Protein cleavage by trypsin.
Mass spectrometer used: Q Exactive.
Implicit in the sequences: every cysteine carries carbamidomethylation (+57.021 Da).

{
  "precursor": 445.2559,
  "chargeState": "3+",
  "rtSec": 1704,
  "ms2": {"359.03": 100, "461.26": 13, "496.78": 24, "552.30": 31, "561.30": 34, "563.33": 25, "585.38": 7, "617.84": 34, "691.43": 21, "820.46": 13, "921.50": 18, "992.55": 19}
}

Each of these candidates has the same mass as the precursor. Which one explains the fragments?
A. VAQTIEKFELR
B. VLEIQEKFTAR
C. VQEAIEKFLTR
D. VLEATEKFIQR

The answer is D. For the b and y ions, the match counts are 1 for A, 4 for B, 1 for C and 9 for D.

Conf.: 0.99
Identified fragments: 563.33: y4 | 691.43: y5 | 820.46: y6 | 921.50: y7 | 461.26: y7 2+ | 992.55: y8 | 496.78: y8 2+ | 561.30: y9 2+ | 617.84: y10 2+ | 552.30: y9-H2O 2+